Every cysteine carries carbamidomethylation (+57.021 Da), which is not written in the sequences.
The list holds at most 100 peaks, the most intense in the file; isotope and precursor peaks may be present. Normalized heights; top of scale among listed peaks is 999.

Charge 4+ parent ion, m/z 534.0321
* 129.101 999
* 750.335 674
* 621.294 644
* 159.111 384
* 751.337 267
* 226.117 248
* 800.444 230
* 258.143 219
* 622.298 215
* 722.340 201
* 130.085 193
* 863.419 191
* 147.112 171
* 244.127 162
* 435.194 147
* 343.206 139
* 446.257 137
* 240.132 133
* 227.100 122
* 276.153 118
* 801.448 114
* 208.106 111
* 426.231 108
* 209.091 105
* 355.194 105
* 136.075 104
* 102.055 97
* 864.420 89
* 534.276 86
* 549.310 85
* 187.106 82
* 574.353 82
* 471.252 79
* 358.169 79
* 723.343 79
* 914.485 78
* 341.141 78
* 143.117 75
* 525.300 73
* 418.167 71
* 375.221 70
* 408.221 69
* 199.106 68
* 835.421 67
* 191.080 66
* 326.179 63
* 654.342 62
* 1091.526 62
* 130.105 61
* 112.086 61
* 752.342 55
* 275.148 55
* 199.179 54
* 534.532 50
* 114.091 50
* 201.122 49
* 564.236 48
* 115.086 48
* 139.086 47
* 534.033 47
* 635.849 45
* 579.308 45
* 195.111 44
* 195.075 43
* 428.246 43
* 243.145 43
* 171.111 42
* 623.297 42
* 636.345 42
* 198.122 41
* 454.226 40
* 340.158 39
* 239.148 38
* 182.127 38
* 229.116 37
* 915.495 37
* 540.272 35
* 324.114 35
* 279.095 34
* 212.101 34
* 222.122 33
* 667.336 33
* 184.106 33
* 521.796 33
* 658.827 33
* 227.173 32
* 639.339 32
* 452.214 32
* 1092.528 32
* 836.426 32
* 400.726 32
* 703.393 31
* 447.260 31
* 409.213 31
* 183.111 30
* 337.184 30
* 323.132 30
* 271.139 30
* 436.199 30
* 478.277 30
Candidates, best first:
1. SVRYDELLDKNPEKAVEK	0.99
Precursor error: -5.6 ppm
Intensity explained: 83%
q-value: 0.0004
Protein's organism: Streptomyces coelicolor
Precursor neutral mass: 2132.099 Da
Order taken from the database: S1-V2, Y4-D5
Interpreted peaks:
* 102.055 = E immonium
* 112.086 = R-NH3 immonium
* 129.101 = y1-H2O+
* 130.085 = y1-NH3+
* 130.105 = y1-H2O+ isotope
* 136.075 = Y immonium
* 143.117 = int. AV-CO
* 147.112 = y1+
* 159.111 = a2+
* 171.111 = int. AV
* 184.106 = int. NP-CO
* 187.106 = b2+
* 199.106 = int. PE-CO
* 199.179 = int. LL-CO
* 201.122 = int. LD-CO
* 209.091 = int. PE-H2O
* 212.101 = int. NP
* 227.100 = int. PE
* 227.173 = int. LL
* 229.116 = int. LD
* 243.145 = int. KN
* 244.127 = int. DK
* 258.143 = y2-H2O+
* 276.153 = y2+
* 279.095 = int. YD
* 323.132 = int. NPE-H2O
* 326.179 = b3-NH3+
* 337.184 = int. PEK-H2O
* 341.141 = int. NPE
* 343.206 = b3+
* 355.194 = int. PEK
* 358.169 = int. DKN
* 375.221 = y3+
* 400.726 = y7++
* 426.231 = int. PEKA
* 428.246 = y4-H2O+
* 435.194 = int. RYD
* 436.199 = int. RYD isotope
* 446.257 = y4+
* 447.260 = y4+ isotope
* 471.252 = int. LDKN
* 521.796 = y9++
* 525.300 = int. PEKAV
* 534.033 = parent++++
* 564.236 = int. RYDE
* 574.353 = y5+
* 579.308 = y10++
* 621.294 = b5+
* 622.298 = b5+ isotope
* 623.297 = b5+ 2nd isotope
* 635.849 = y11++
* 636.345 = y11++ isotope
* 654.342 = int. PEKAVE
* 658.827 = b11-NH3++
* 667.336 = b11++
* 703.393 = y6+
* 722.340 = a6+
* 723.343 = a6+ isotope
* 750.335 = b6+
* 751.337 = b6+ isotope
* 752.342 = b6+ 2nd isotope
* 800.444 = y7+
* 801.448 = y7+ isotope
* 835.421 = b14-H2O++
* 863.419 = b7+
* 864.420 = b7+ isotope
* 914.485 = y8+
* 915.495 = y8+ isotope
* 1091.526 = b9+
* 1092.528 = b9+ isotope

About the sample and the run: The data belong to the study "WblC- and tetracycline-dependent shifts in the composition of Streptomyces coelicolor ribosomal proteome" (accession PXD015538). The sample was prepared from Streptomyces coelicolor A3(2). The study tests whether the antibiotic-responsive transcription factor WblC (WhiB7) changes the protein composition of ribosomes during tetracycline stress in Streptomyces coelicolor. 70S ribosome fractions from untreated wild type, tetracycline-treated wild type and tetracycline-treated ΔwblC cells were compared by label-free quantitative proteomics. Experimental condition: strain: A3(2); material: 70S ribosome fraction; genotype: wblC deletion mutant; treatment: tetracycline; dose: 0.25 µg/ml; time: 2 h. Protease for the digest: trypsin. Acquired on Q Exactive with HCD.